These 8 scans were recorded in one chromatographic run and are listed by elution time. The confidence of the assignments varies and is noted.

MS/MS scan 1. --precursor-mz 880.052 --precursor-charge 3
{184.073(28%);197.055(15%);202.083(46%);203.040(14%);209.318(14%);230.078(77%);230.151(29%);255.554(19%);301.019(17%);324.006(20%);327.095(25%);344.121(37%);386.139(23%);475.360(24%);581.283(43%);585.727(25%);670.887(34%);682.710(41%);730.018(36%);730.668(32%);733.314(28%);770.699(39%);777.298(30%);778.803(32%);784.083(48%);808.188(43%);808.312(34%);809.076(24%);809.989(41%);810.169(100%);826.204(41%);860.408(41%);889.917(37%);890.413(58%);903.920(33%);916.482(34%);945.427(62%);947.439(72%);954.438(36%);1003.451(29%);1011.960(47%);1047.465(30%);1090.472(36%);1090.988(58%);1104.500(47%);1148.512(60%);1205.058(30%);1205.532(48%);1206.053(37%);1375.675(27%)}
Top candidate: NDNSGEQSSSEQSQEGEKKDETKP (confidence 90%)
PTMs: none
Species: Gibberella zeae
Residues whose order the peaks leave open: N1-D2, G5-Q7, S10-Q12, S13-P24
Explained peaks:
1375.675: y12
860.408: y15++
903.920: y16++
947.439: y17++
1104.500: y20++
230.078: b2
344.121: b3
327.095: b3-NH3
202.083: a2

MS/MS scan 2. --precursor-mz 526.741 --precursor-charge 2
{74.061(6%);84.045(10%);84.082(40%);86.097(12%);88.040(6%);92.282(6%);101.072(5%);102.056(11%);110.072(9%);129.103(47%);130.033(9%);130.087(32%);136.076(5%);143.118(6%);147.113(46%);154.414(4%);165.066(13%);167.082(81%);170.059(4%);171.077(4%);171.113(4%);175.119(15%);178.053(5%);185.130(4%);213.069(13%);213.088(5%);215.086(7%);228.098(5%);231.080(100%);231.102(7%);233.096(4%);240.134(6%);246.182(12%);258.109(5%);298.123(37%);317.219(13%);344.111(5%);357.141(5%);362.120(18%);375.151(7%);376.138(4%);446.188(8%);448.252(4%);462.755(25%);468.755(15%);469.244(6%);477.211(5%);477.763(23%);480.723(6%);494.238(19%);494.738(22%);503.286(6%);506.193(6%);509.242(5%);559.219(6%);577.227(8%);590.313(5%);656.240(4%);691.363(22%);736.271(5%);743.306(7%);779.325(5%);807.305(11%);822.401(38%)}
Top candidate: no peptide assigned

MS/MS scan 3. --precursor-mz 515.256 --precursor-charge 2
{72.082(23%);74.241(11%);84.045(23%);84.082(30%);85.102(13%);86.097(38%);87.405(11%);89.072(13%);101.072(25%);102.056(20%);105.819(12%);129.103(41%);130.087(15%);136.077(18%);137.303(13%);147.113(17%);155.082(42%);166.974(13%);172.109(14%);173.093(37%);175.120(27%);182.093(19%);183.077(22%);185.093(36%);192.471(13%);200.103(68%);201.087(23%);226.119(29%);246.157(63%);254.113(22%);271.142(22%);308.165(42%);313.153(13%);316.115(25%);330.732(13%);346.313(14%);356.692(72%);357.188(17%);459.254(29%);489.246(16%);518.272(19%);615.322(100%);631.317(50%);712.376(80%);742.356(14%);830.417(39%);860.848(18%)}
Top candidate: no reliable match

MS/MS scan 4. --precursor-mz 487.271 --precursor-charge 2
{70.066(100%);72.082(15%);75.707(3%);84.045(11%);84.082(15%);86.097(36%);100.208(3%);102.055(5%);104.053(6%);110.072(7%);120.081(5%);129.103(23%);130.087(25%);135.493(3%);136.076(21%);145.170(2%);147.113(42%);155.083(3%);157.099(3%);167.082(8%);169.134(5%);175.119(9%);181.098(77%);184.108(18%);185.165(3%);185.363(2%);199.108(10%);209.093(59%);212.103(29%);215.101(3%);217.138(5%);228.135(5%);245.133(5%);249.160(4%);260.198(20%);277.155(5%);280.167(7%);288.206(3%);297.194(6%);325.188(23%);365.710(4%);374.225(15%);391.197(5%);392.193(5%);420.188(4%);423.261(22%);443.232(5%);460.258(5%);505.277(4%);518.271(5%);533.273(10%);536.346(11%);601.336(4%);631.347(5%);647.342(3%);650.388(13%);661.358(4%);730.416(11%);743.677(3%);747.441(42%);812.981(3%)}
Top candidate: EPPNIYLK (confidence 98%)
PTMs: none
Species: Gibberella zeae
Residues whose order the peaks leave open: E1-P2
Explained peaks:
147.113: y1
260.198: y2
423.261: y3
536.346: y4
650.388: y5
747.441: y6
374.225: y6++
129.103: y1-H2O
130.087: y1-NH3
730.416: y6-NH3
365.710: y6-NH3++
209.093: b2-H2O
420.188: b4-H2O
533.273: b5-H2O
102.055: a1
199.108: a2
184.108: internal PN-CO
212.103: internal PN
228.135: internal NI
249.160: internal IY-CO
277.155: internal IY
325.188: internal PNI
391.197: internal NIY
601.336: internal PNIYL
70.066: immonium P
84.045: immonium E-H2O
84.082: immonium K-NH3
86.097: immonium L/I
136.076: immonium Y

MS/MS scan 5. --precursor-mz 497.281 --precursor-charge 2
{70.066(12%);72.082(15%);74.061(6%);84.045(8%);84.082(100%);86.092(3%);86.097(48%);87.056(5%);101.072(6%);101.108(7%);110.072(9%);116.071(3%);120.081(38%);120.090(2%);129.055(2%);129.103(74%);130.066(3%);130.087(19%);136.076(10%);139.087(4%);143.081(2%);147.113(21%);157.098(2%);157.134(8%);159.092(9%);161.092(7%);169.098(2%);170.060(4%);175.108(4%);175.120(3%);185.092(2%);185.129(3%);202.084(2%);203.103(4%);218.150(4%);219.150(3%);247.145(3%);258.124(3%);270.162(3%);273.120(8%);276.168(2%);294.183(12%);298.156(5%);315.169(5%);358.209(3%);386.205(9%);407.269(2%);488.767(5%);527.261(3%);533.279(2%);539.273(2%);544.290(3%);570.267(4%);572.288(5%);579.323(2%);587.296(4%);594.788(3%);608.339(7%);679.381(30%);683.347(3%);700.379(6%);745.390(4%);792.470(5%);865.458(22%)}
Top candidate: not identified

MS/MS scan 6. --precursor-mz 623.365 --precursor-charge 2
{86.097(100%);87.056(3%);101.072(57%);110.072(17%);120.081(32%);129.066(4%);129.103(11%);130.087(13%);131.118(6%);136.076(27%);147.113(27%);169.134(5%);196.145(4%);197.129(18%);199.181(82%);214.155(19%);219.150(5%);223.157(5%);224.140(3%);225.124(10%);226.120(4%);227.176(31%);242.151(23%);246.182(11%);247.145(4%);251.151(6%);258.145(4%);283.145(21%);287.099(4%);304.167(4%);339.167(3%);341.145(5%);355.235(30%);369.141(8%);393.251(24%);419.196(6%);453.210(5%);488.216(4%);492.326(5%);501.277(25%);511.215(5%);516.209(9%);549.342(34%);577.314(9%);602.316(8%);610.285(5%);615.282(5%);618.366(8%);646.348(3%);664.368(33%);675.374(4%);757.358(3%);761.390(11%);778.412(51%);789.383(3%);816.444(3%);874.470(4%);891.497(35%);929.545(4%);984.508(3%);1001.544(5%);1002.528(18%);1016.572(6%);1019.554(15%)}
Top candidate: unknown

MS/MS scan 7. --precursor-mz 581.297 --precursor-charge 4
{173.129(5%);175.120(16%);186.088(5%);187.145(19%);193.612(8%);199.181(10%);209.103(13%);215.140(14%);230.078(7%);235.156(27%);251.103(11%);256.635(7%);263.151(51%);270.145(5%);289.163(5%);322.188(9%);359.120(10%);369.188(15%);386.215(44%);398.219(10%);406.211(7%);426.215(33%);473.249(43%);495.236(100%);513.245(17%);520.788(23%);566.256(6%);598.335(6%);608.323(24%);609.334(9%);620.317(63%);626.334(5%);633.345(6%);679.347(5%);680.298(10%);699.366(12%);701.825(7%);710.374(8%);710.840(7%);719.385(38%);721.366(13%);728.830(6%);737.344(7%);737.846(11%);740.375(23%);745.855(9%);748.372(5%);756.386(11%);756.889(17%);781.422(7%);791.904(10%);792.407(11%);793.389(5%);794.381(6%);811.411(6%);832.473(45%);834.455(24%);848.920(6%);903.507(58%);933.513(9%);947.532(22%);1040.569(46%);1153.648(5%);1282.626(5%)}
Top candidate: no reliable match

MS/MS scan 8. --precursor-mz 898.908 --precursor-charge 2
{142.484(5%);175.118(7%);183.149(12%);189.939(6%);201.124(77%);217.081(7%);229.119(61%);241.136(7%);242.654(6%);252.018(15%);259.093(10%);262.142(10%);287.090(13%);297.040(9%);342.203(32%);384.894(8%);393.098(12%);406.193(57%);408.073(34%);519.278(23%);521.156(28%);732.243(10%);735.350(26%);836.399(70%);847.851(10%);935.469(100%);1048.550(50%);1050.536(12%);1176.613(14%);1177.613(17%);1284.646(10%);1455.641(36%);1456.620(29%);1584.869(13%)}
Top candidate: unassigned

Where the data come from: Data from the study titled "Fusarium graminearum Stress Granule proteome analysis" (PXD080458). Sampled organism(s): Fusarium graminearum. The study characterises heat shock-induced stress granule-like structures in the wheat pathogen Fusarium graminearum, using purification followed by RNA-seq and proteomics. Proteins in the stress granule-enriched fraction were compared with whole-cell lysate under heat shock to find putative stress granule components, such as the mRNA export factor FgYra1. Sample details: extract: stress granule-enriched fraction. Digestion protease: trypsin. Data were collected on Q Exactive.